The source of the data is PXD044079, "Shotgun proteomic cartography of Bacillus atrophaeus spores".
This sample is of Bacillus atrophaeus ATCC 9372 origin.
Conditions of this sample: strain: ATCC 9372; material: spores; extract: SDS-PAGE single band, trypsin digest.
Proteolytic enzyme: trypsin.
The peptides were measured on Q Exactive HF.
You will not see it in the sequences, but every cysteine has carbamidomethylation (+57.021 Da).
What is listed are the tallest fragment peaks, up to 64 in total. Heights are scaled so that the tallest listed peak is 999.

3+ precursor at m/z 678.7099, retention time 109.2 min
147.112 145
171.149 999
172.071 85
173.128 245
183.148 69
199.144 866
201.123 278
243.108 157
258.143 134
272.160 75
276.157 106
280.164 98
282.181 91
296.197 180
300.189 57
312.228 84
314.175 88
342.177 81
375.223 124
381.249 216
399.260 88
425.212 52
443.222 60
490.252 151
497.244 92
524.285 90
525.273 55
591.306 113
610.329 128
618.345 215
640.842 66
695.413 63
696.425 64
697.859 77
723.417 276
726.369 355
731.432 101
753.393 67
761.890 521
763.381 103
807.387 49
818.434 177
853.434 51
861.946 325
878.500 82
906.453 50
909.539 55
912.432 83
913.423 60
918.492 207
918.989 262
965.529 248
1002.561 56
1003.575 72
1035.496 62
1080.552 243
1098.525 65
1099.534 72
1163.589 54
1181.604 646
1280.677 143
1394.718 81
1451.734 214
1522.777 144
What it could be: {"VVISIAGNVTDSFIKDVEK": "99%"}
Modifications: none
Formula: C91H152N22O30
Monoisotopic mass: 2033.1045 Da
Error: +1.7 ppm
Matched intensity: 80%
Bonds covered: 17 of 18
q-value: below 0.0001
Source protein: MlpA (BATR1942_06160, A0ABM5LWN6)
Organism: Bacillus atrophaeus
Precursor neutral mass: 2033.108 Da
Annotated peaks:
147.112 145 y1
171.149 999 a2
172.071 85 internal GN
173.128 245 internal IS-28
183.148 69 ?
199.144 866 b2
201.123 278 internal IS
243.108 157 internal AGN
258.143 134 y2-18
272.160 75 internal SIA
276.157 106 y2
280.164 98 ?
282.181 91 internal VIS-18
296.197 180 ?
300.189 57 internal VIS
312.228 84 b3
314.175 88 ?
342.177 81 internal AGNV
375.223 124 y3
381.249 216 b4-18
399.260 88 b4
425.212 52 ?
443.222 60 ?
490.252 151 y4
497.244 92 ?
524.285 90 ?
525.273 55 ?
591.306 113 y10^2
610.329 128 ?
618.345 215 y5
640.842 66 y11^2
695.413 63 ?
696.425 64 ?
697.859 77 y12^2
723.417 276 ?
726.369 355 y13^2
731.432 101 y6
753.393 67 ?
761.890 521 y14^2
763.381 103 ?
807.387 49 ?
818.434 177 y15^2
853.434 51 y16-17^2
861.946 325 y16^2
878.500 82 y7
906.453 50 ?
909.539 55 ?
912.432 83 ?
913.423 60 ?
918.492 207 y17^2
918.989 262 y17^2+i
965.529 248 y8
1002.561 56 ?
1003.575 72 ?
1035.496 62 ?
1080.552 243 y9
1098.525 65 ?
1099.534 72 ?
1163.589 54 y10-18
1181.604 646 y10
1280.677 143 y11
1394.718 81 y12
1451.734 214 y13
1522.777 144 y14